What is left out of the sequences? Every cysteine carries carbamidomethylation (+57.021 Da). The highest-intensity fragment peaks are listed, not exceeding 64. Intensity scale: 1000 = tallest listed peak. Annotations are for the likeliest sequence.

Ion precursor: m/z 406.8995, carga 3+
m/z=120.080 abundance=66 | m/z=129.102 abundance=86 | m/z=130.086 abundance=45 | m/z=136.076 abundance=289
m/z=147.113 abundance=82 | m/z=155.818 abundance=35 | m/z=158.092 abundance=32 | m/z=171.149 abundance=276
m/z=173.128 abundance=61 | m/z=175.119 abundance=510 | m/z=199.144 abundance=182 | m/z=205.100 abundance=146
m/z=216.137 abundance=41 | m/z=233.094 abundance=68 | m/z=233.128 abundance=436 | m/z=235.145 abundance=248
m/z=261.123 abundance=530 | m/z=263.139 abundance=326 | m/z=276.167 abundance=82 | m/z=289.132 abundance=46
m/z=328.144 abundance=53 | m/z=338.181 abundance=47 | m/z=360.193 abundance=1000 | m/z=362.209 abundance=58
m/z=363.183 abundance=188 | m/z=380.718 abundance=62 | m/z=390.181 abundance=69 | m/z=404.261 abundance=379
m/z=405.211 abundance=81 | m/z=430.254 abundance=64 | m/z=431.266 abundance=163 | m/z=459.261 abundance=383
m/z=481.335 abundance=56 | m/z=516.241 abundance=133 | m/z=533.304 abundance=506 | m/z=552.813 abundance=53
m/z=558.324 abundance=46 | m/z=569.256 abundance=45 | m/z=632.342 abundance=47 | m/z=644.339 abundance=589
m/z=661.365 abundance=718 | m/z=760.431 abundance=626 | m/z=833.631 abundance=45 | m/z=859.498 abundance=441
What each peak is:
| m/z | ion |
|---|---|
| 129.102 | y_1-H2O+ |
| 130.086 | y_1-NH3+ |
| 136.076 | imm. Y |
| 147.113 | y_1+ |
| 171.149 | int. VV-CO |
| 199.144 | int. VV |
| 233.128 | a_2+ |
| 235.145 | int. YV-CO |
| 261.123 | b_2+ |
| 263.139 | int. YV |
| 360.193 | b_3+ |
| 362.209 | int. YVV |
| 380.718 | y_6++ |
| 404.261 | y_3+ |
| 430.254 | y_7++ |
| 431.266 | a_4+ |
| 459.261 | b_4+ |
| 533.304 | y_4+ |
| 558.324 | b_5+ |
| 644.339 | y_5-NH3+ |
| 661.365 | y_5+ |
| 760.431 | y_6+ |
| 859.498 | y_7+ |
Sequence: PYVVVQETRK, probability 99%
Calculated monoisotopic mass: 1217.6768 Da
Mass error: -0.1 ppm
Matched intensity: 80%
Backbone bonds with an ion: 7 of 9
Neutral mass: 1217.677 Da
Stretches of unproven order: P1-Y2, T8-R9

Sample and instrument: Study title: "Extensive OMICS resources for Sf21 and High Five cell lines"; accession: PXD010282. The study's record names Spodoptera frugiperda and Trichoplusia ni. Cleavage enzyme: trypsin. Peaks come from MaxQuant's processed lists, in which most multiply charged fragments are given as 1+.